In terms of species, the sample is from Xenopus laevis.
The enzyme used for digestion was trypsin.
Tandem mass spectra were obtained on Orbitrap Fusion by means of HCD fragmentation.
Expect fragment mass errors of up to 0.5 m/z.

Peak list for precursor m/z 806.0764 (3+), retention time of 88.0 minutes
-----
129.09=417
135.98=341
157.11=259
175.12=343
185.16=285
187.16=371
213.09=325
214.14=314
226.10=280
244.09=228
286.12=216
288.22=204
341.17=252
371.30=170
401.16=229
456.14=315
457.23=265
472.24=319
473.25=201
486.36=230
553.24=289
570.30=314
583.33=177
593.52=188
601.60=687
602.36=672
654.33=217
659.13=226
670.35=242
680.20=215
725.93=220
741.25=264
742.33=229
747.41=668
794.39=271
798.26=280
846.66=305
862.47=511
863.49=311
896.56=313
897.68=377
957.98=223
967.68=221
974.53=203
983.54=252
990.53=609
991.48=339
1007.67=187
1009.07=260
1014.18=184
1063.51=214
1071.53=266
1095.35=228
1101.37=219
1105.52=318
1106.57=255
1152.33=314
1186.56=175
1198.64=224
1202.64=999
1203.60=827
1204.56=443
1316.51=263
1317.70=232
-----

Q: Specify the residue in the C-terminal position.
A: R = arginine.

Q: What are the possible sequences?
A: LADGNVTSVGSVNPDQDFQALLR
ID confidence: very high, 99%
Alternatives: n/a

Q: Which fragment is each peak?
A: 1202.64 y10, 1203.60 y10 M+1, 747.41 y6, 990.53 y8, 862.47 y7, 175.12 y1, 991.48 y8 M+1, 472.24 y4, 1105.52 y9, 570.30 b6, 1152.33 y22++, 863.49 y7 M+1, 553.24 b6-NH3 or y9++, 185.16 b2, 741.25 b8-NH3, 1316.51 y11, 157.11 a2 or y1-H2O, 1106.57 y9 M+1, 1317.70 y11 M+1, 401.16 y3, 659.13 y11++, 654.33 b7-NH3, 288.22 y2, 583.33 y5-NH3

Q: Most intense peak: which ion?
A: m/z 1202.64 corresponds to y10, i.e. the last 10 residues (PDQDFQALLR), charge 1+.

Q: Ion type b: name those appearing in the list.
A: b2 and b6.

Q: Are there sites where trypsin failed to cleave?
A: Missed cleavages: none.